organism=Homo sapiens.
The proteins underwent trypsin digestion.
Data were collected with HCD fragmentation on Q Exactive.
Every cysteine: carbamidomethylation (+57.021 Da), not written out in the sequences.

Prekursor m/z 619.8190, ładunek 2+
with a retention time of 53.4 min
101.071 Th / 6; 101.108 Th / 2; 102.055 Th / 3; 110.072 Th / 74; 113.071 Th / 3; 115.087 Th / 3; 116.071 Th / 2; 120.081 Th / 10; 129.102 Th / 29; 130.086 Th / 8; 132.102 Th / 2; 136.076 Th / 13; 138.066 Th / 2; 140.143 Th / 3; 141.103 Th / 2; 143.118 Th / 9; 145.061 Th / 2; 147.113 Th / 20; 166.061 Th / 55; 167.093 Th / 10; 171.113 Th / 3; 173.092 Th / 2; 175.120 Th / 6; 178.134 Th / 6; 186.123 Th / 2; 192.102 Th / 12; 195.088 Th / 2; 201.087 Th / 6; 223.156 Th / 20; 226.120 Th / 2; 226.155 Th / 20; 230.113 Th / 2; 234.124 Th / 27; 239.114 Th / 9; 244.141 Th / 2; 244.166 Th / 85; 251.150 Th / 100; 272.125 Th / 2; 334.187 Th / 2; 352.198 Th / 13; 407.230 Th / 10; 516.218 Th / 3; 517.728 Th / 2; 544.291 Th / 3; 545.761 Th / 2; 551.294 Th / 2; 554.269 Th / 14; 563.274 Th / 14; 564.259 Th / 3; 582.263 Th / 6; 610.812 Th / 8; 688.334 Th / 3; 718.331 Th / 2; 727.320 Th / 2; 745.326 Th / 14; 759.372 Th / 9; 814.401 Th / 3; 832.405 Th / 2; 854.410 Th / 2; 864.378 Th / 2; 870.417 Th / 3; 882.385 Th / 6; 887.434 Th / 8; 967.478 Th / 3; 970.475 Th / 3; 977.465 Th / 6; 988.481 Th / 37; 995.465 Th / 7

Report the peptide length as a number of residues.
It contains 11 residues.

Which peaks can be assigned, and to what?
147.113 [y1 +K] | 244.166 [y2 +P] | 407.230 [y3 +Y] | 544.291 [y4 +H] | 688.334 [y6 +GS] | 759.372 [y7 +A] | 887.434 [y8 +Q] | 988.481 [y9 +T] | 563.274 [y10++ +H] | 251.150 [b2 +IH] | 352.198 [b3 +T] | 551.294 [b5 +QA] | 832.405 [b8 +GSH] | 995.465 [b9 +Y] | 129.102 [y1-H2O] | 130.086 [y1-NH3] | 226.155 [y2-H2O] | 870.417 [y8-NH3] | 970.475 [y9-H2O] | 554.269 [y10-H2O++] | 334.187 [b3-H2O] | 814.401 [b8-H2O] | 977.465 [b9-H2O] | 223.156 [a2] | 967.478 [a9] | 610.812 [p-H2O++] | 145.061 [internal-GS] | 230.113 [internal-TQ] | 239.114 [internal-HT] | 101.071 [immonium Q] | 101.108 [immonium K] | 110.072 [immonium H] | 136.076 [immonium Y]

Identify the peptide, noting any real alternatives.
IHTQAGSHYPK, secure

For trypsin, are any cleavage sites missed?
Missed cleavages: none.

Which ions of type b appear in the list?
b2, b3, b5, b8 and b9.

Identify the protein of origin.
Filaggrin-2 (FLG2, Q5D862), residues 1292 to 1302.

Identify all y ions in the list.
y1, y2, y3, y4, y6, y7, y8, y9 and y10.